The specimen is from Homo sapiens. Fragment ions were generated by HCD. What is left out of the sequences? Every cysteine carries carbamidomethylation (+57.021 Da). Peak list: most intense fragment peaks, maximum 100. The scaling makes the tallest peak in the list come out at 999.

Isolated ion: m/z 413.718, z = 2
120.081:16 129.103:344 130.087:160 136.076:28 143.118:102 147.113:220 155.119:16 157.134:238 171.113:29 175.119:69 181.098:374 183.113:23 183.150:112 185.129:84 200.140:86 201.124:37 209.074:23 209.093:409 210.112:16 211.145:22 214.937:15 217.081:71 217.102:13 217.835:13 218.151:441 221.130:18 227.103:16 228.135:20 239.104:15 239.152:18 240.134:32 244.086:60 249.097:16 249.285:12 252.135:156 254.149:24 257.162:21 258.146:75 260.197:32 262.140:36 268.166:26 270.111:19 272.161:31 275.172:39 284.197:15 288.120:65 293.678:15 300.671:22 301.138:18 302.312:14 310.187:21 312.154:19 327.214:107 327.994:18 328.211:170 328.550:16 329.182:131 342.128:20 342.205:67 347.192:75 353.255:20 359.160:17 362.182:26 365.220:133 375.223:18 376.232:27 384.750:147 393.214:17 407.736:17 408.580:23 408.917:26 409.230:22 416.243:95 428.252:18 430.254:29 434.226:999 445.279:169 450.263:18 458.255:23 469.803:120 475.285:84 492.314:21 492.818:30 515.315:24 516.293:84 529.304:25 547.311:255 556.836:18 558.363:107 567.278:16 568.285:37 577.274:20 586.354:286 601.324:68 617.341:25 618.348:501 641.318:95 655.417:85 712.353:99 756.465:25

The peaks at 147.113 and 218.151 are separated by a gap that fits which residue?
The match is alanine (A): gap 71.038, residue mass 71.037.

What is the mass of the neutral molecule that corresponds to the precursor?
The neutral mass is 825.421 Da, from (m/z − 1.00728) × 2.

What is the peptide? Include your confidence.
(-17.03)-QPALSEAK
Confidence: 99%

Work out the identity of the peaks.
147.11 y1, 218.15 y2, 347.19 y3, 434.23 y4, 547.31 y5, 618.35 y6, 209.09 b2, 393.21 b4, 129.10 y1-H2O, 130.09 y1-NH3, 200.14 y2-H2O, 201.12 y2-NH3, 329.18 y3-H2O, 529.30 y5-H2O, 601.32 y6-NH3, 300.67 y6-H2O²⁺, 181.10 a2, 252.14 a3, 365.22 a4, 157.13 internal AL-CO, 185.13 internal AL, 217.08 internal SE, 254.15 internal ALS-H2O, 270.11 internal SEA-H2O, 272.16 internal ALS, 288.12 internal SEA

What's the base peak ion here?
The identity of the m/z 434.226 peak is y4: the last 4 residues (SEAK), charge 1+.

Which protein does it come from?
Receptor-type tyrosine-protein phosphatase R (PTPRR, Q15256), residues 277 to 284.

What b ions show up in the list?
b2 and b4.